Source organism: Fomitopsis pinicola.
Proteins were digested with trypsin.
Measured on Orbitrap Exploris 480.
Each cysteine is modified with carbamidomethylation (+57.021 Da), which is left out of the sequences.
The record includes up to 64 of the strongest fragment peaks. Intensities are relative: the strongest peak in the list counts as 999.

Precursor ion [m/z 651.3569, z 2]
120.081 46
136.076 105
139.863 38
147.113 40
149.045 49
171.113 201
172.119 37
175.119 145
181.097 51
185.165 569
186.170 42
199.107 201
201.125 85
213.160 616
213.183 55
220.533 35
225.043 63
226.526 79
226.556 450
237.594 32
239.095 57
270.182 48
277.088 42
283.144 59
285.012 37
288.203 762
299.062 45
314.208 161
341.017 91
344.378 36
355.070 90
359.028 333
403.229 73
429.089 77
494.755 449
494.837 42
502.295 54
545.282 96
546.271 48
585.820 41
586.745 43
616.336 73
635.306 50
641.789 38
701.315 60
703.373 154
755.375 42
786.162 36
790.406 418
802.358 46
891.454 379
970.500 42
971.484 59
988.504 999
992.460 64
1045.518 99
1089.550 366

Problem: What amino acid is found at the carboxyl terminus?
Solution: That is arginine (R).

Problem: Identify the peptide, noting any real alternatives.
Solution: {"LVTPTSSNVDLR": "99%"}

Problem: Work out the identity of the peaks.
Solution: 175.119 y1 | 288.203 y2 | 403.229 y3 | 502.295 y4 | 616.336 y5 | 703.373 y6 | 790.406 y7 | 891.454 y8 | 988.504 y9 | 494.755 y9(2+) | 1089.550 y10 | 545.282 y10(2+) | 213.160 b2 | 314.208 b3 | 970.500 y9-18 | 971.484 y9-17 | 185.165 a2 | 171.113 int. TP-28 | 181.097 int. TP-18 | 199.107 int. TP | 201.125 int. VT | 186.170 a2 13C